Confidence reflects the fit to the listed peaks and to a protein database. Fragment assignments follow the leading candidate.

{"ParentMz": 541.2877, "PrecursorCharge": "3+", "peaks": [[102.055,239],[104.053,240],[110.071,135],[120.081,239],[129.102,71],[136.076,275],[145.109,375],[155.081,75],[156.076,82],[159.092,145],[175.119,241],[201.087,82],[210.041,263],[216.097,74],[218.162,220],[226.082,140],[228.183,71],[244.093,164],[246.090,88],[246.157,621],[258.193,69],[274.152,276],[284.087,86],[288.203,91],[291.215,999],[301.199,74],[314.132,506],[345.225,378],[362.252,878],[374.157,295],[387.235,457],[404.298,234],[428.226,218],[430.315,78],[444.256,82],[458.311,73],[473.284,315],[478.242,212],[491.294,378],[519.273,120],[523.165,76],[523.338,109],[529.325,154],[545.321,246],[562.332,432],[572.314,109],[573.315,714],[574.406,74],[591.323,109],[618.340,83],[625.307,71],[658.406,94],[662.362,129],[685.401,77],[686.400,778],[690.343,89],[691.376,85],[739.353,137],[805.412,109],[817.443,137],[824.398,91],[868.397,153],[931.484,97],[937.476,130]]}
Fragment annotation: {"y1": 291.215, "y2": 362.252, "y3": 491.294, "y4": 562.332, "y5": 691.376, "y6": 805.412, "b1": 274.152, "b2": 387.235, "b3": 573.315, "b4": 686.400, "b5": 817.443, "b6": 931.484, "y2-17": 345.225, "y3-18": 473.284, "a1": 246.157, "a3": 545.321, "a4": 658.406, "int(EA)": 201.087, "int(NE-28)": 216.097, "int(NE-18)": 226.082, "int(NE)": 244.093, "int(MN)": 246.090, "immonium E": 102.055, "immonium M": 104.053, "immonium W": 159.092, "whole tag": 145.109}
Rank 1: (+144.10)-EIWLMNEAEAK(+144.10)
Conf.: confident, 99%
Modifications: an iTRAQ 4-plex tag on the N-terminus and an iTRAQ 4-plex tag on K11 | Formula: C67[13C]6H116N16[15N]2O21S | Calculated mass: 1620.8425 Da | Mass error: -0.8 ppm | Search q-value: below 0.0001 | Precursor neutral mass: 1620.841 Da

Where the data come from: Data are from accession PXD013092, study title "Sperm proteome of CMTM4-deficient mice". In terms of species, the sample is from Mus musculus. Experimental condition: material: sperm; itraq mix: Cmtm4 knockout and wild type. Cleaved with trypsin. The data come from Q Exactive.